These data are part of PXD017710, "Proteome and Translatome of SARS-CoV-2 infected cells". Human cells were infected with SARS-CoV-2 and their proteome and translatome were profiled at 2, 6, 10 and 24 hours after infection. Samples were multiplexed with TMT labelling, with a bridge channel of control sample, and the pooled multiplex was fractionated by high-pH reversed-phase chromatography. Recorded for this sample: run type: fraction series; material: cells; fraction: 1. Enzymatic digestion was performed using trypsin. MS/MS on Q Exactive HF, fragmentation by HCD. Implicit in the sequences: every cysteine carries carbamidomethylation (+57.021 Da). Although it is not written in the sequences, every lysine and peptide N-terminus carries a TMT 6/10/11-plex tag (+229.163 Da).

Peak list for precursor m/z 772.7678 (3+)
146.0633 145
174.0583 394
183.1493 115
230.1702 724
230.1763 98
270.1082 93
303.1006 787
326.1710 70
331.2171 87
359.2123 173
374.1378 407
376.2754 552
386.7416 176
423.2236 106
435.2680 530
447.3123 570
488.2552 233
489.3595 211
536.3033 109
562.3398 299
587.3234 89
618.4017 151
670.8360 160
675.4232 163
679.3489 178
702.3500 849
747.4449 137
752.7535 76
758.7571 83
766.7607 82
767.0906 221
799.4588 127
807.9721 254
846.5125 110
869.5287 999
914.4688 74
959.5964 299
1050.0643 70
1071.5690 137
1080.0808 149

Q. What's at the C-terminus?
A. Lysine (K).

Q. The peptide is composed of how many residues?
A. It has 15 residues.

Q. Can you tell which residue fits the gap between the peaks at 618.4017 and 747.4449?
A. For a gap of 129.0432, the match is glutamate (E), with residue mass 129.0426.

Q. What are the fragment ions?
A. 376.2754 (y1 +K) | 489.3595 (y2 +I) | 618.4017 (y3 +E) | 747.4449 (y4 +E) | 846.5125 (y5 +V) | 959.5964 (y6 +L) | 807.9721 (y11^2) | 359.2123 (b1 +E) | 488.2552 (b2 +E) | 587.3234 (b3 +V) | 702.3500 (b4 +D) | 679.3489 (b9^2) | 914.4688 (b13^2) | 799.4588 (y11-NH3^2) | 670.8360 (b9-NH3^2) | 331.2171 (a1) | 766.7607 (prec-H2O^3) | 767.0906 (prec-NH3^3) | 230.1702 (tag ion)

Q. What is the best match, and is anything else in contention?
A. EEVDVRREDLVEEIK - very high

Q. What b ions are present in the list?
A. b1, b2, b3, b4, b9 and b13.